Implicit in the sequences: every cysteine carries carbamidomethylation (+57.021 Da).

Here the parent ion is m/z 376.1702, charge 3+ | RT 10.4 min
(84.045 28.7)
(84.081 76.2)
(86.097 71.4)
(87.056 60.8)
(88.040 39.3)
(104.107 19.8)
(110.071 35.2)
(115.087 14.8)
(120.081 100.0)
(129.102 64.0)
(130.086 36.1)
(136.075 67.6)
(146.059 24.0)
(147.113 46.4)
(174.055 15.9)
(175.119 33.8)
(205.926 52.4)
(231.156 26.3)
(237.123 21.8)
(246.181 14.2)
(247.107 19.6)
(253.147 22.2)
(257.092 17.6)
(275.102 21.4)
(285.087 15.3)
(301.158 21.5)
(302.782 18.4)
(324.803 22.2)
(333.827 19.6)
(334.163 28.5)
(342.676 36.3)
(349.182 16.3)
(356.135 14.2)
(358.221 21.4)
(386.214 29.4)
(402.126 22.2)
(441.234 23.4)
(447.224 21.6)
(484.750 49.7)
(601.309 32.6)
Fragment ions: 84.081: imm(K-17), 136.075: imm(Y), 129.102: y1-18, 87.056: a1, 147.113: y1, 130.086: y1-17, 110.071: imm(H), 601.309: y4, 447.224: y3-17, 301.158: y4(2+), 246.181: y2
Assignment: NTYM[Oxidation]HW[Dioxidation]VK
Confidence in the match: low, 40%

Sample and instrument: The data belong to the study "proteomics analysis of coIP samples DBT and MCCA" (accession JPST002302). Sample from Mus musculus. Conditions of this sample: treatment: IgG control pull-down. The proteins had been digested by trypsin. Fragment spectra were generated by HCD and measured on Q Exactive.